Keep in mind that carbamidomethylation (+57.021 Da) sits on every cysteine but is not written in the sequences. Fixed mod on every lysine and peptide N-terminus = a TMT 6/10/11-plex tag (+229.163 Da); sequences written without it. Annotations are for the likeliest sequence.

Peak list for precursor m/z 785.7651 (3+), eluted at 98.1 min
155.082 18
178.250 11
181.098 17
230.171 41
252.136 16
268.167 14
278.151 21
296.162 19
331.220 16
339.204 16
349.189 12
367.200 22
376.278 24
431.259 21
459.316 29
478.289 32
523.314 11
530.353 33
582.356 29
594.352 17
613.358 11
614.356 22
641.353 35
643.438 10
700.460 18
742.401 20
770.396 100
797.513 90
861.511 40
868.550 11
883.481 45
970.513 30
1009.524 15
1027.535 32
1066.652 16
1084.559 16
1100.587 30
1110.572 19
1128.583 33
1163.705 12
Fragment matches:
mz,ion
770.396,b4
797.513,y6-CH4SO
883.481,b5
230.171,cleaved tag
861.511,y6
641.353,b3
1128.583,b8
530.353,y3-CH4SO
1027.535,b7
478.289,b2
970.513,b6
1100.587,a8
582.356,y10-CH4SO²⁺
459.316,y2-CH4SO
376.278,y1
614.356,y10²⁺
367.200,PPTA internal
278.151,TPP-H2O internal
431.259,y6²⁺
742.401,a4
1110.572,b8-H2O
296.162,TPP internal
155.082,PG internal
700.460,y5-CH4SO
594.352,y3
339.204,APGL internal
331.220,b1
1066.652,y9-CH4SO
1009.524,b7-H2O
268.167,PGL internal
1163.705,y10-CH4SO
613.358,a3
868.550,y7-CH4SO
523.314,y2
643.438,y4-CH4SO
Top candidate: TFYELSGTPPTAPGLAM(+15.99)K [firm]
Modified residues: oxidation on M17
Calculated monoisotopic mass: 2354.2598 Da
Precursor mass error: +5.8 ppm
Explained intensity: 93%
Bonds covered: 12 of 17
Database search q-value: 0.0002
Source protein: Polysaccharide deacetylase (Dhaf_4727, B8FYX0)
Location: 127-144
Organism: Desulfitobacterium hafniense
Residues the ladder does not order: P9-A12, P13-L15

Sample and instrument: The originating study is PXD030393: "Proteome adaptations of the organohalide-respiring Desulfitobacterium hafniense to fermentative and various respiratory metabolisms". The sample was taken from Desulfitobacterium hafniense DCB-2. Sample details: strain: DCB-2; material: cells; extract: OFF-Gel peptide fraction; fraction: 07. The digesting enzyme was trypsin. Spectra were acquired by HCD fragmentation; the instrument was Orbitrap Fusion Lumos.